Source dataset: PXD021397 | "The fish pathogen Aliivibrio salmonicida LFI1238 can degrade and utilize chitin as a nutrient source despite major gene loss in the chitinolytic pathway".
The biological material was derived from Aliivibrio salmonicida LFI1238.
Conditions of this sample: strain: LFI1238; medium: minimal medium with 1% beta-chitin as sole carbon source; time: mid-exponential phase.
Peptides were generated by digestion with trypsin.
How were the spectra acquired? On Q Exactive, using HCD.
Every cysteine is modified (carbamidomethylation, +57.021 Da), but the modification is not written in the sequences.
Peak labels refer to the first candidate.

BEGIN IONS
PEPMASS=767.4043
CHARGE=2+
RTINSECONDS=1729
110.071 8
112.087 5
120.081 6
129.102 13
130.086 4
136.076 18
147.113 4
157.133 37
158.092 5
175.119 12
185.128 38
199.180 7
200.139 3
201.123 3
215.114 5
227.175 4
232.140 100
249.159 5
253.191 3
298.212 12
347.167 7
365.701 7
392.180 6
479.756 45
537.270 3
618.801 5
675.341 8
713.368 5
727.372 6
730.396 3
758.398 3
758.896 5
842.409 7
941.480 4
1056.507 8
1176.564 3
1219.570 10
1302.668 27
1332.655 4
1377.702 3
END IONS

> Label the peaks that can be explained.
175.119 y1 +R | 232.140 y2 +G | 347.167 y3 +D | 730.396 y6 +NLR | 365.701 y6^2+ | 479.756 y8^2+ +VE | 537.270 y9^2+ +D | 618.801 y10^2+ +Y | 675.341 y11^2+ +I | 185.128 b2 +AI | 298.212 b3 +I | 1302.668 b11 | 158.092 y1-NH3 | 215.114 y2-NH3 | 713.368 y6-NH3 | 842.409 y7-NH3 | 941.480 y8-NH3 | 1056.507 y9-NH3 | 1219.570 y10-NH3 | 1332.655 y11-NH3 | 157.133 a2 | 758.398 p-H2O^2+ | 758.896 p-NH3^2+ | 199.180 internal II-CO | 227.175 internal II | 392.180 internal IYD | 112.087 R-NH3 immonium | 136.076 Y immonium

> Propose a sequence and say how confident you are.
AIIYDVENLRDGR
Certainty: 99%

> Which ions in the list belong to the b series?
b2, b3 and b11.

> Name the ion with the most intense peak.
What appears at m/z 232.140 is y2, namely the last 2 residues (GR), charge 1+.